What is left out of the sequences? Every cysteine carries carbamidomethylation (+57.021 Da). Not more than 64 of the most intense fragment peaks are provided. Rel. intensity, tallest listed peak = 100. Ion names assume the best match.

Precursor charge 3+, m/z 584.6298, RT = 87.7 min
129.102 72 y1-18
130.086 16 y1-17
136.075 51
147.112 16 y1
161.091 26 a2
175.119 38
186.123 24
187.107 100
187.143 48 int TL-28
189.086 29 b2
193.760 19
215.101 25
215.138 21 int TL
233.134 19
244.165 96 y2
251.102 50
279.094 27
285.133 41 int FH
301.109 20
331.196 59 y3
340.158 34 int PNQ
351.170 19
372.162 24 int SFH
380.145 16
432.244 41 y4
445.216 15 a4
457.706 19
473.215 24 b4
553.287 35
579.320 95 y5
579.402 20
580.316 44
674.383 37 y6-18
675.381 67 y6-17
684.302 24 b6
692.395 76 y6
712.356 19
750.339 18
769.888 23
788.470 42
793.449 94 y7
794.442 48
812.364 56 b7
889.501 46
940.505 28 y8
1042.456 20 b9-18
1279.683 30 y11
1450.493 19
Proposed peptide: TSFHPNQFTLFTSPK, very strong
Mods: none | Molecular formula: C82H118N20O23 | Intensity explained: 60% | Bond coverage: 11 of 14 | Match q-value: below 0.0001 | Species: Bacillus atrophaeus

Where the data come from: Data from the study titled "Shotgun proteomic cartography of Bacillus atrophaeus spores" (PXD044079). The material is from Bacillus atrophaeus ATCC 9372. The sample: strain: ATCC 9372; material: spores; extract: SDS-PAGE single band, trypsin digest. For digestion, trypsin was used. Tandem mass spectra were obtained on Q Exactive HF.